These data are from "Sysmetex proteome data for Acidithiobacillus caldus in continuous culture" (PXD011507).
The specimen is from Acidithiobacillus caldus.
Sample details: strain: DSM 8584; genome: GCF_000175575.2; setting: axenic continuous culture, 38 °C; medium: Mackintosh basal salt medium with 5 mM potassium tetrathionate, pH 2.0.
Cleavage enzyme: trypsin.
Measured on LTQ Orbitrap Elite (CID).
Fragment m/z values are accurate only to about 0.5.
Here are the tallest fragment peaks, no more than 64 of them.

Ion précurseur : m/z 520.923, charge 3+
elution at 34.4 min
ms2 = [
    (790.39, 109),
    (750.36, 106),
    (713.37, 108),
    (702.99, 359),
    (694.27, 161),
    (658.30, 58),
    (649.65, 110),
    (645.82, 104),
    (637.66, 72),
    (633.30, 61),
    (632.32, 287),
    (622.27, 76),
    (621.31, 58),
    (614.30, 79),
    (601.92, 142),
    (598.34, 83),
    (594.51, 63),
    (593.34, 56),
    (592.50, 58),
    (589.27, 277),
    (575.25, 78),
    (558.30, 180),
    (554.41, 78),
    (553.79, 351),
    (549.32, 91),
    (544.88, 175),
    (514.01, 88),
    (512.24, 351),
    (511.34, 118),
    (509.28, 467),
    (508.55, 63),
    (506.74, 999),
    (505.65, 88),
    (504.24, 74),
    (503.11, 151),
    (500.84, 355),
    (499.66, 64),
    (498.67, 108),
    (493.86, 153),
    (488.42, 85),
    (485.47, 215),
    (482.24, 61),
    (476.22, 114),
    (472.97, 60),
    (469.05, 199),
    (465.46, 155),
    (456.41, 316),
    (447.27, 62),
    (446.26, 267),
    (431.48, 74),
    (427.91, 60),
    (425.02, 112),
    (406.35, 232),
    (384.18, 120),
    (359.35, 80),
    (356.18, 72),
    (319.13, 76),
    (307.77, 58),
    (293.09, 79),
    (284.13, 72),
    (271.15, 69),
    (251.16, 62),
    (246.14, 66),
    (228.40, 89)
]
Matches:
1) [+43.0058]-INLAHGTPEEHGSR, good, 85%
2) something unlisted, speculative, 15%
Chemical formula: C64H101N23O23
Calculated monoisotopic mass: 1559.7441 Da
Share of listed intensity explained: 23%
Backbone bonds with an ion: 7 of 13
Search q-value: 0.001
Species: Acidithiobacillus caldus
Residues whose order the peaks leave open: A4-H5, P8-E10, H11-R14
Peak identities: 271.15 [b2], 384.18 [b3], 406.35 [y7++], 456.41 [y4], 485.47 [y9++], 589.27 [y11++], 592.50 [b5], 645.82 [y12++], 649.65 [b6], 694.27 [b13++ or y13-H2O++], 702.99 [y13++], 750.36 [b7]